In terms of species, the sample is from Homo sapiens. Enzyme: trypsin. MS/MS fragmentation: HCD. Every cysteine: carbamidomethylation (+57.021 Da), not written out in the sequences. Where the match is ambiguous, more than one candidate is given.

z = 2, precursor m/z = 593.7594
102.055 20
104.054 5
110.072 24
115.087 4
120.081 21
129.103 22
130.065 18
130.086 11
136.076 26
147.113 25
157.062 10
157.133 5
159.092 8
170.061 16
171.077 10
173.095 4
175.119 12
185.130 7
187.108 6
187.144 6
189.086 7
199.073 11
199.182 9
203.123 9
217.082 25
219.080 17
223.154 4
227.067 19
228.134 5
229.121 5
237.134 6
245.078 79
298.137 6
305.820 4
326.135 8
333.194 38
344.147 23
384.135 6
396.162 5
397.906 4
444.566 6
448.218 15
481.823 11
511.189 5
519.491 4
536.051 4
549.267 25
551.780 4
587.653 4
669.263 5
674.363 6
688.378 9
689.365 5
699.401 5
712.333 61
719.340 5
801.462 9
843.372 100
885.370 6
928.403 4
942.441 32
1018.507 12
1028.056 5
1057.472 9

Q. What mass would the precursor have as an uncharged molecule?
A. The calculation (m/z − 1.00728) × 2 returns 1185.504 Da.

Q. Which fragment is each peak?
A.
* 147.113 = y1
* 333.194 = y2
* 448.218 = y3
* 549.267 = y4
* 712.333 = y5
* 843.372 = y6
* 942.441 = y7
* 1057.472 = y8
* 245.078 = b2
* 344.147 = b3
* 129.103 = y1-H2O
* 130.086 = y1-NH3
* 227.067 = b2-H2O
* 326.135 = b3-H2O
* 102.055 = a1
* 217.082 = a2
* 396.162 = int MYT
* 511.189 = int MYTD
* 104.054 = immonium M
* 136.076 = immonium Y
* 159.092 = immonium W

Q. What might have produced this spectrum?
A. [+42.0106]-SDVMYTDWK
Est. probability: 99%

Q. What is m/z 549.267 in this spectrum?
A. m/z 549.267 is labelled y4, which refers to the last 4 residues (TDWK), charge 1+.

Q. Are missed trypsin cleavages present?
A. No.

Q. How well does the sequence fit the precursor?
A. m/z calculated: 593.7579. Resulting error: +2.5 ppm.

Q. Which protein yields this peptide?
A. Alpha-1-acid glycoprotein 2 (ORM2, P19652), residues 171 to 179.